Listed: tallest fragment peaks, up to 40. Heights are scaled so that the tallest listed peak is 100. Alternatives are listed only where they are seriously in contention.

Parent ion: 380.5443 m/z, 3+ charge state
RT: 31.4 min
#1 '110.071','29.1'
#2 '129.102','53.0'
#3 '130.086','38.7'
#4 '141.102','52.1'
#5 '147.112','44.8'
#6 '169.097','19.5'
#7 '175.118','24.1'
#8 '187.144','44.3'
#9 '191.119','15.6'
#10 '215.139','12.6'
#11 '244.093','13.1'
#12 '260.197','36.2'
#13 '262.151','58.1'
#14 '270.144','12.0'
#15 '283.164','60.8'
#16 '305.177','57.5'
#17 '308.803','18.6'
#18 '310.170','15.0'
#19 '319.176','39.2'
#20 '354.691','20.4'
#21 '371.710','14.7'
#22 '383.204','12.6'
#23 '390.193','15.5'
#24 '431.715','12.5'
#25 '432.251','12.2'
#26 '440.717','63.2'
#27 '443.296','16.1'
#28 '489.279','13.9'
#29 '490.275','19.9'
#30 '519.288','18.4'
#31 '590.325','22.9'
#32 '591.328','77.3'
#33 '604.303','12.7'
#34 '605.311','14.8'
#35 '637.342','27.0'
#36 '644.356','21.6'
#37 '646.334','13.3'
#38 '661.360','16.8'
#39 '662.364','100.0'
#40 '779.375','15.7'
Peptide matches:
#1 TLREHAGDLK (99%)
PTMs: none; Molecular formula: C48H82N16O16; Precursor mass error: +1.4 ppm; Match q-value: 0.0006; Measured neutral mass: 1138.611 Da; Order not fixed by the main ion series: T1-L2, R3-H5
Marked peaks: 110.071 -> H immonium, 129.102 -> y1-H2O, 130.086 -> y1-NH3, 147.112 -> y1, 187.144 -> a2, 215.139 -> b2, 244.093 -> int AGD, 260.197 -> y2, 310.170 -> b5-H2O(2+), 319.176 -> b5(2+), 354.691 -> b6(2+), 383.204 -> b7(2+), 431.715 -> b8-H2O(2+), 440.717 -> b8(2+), 637.342 -> b5

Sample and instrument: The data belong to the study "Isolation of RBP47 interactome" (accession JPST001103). The biological source of the sample is Arabidopsis thaliana. The sample: material: leaf; extract: anti-GFP immunoprecipitate, on-bead tryptic digest. Protein digestion was performed with trypsin. For these measurements the instrument was LTQ Orbitrap.